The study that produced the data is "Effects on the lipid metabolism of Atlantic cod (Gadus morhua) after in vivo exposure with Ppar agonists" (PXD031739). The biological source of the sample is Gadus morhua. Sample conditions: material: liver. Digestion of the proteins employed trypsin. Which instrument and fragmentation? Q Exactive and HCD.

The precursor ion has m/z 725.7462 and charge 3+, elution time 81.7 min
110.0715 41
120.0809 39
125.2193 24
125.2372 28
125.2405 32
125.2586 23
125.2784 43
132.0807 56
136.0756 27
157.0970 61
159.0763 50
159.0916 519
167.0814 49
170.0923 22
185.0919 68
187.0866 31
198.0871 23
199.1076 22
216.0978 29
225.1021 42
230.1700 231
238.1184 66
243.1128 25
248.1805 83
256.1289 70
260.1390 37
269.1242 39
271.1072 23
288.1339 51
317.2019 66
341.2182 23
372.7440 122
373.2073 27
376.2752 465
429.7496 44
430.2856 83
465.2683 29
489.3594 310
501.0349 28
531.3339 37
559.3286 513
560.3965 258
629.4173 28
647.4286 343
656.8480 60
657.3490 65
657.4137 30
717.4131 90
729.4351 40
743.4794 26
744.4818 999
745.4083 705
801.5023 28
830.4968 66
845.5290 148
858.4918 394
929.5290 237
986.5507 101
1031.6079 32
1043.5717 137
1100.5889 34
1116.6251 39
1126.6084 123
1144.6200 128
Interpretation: (+229.16)-SLEWIAGGTWTPSALK(+229.16)
Confidence: firm
Formula: C96[13C]8H161N21[15N]2O27
Share of listed intensity explained: 87%
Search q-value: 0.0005
From protein: VWFA domain-containing protein (A0A8C5F4S3)
Residues: 742-757
Observed mass: 2174.217 Da
Order not fixed by the main ion series: none
Peaks accounted for:
- 376.2752: y1
- 489.3594: y2
- 560.3965: y3
- 647.4286: y4
- 744.4818: y5
- 372.7440: y5^2+
- 845.5290: y6
- 1031.6079: y7
- 317.2019: b1
- 430.2856: b2
- 559.3286: b3
- 745.4083: b4
- 858.4918: b5
- 929.5290: b6
- 986.5507: b7
- 1043.5717: b8
- 1144.6200: b9
- 629.4173: y4-18
- 1126.6084: b9-18
- 531.3339: a3
- 717.4131: a4
- 830.4968: a5
- 1116.6251: a9
- 157.0970: int(PS-28)
- 159.0763: int(GT)
- 167.0814: int(PS-18)
- 185.0919: int(PS)
- 198.0871: int(GGT-18)
- 199.1076: int(TP)
- 216.0978: int(GGT)
- 238.1184: int(PSA-18)
- 256.1289: int(PSA)
- 260.1390: int(TW-28)
- 288.1339: int(TW)
- 159.0916: immonium W
- 230.1700: cleaved tag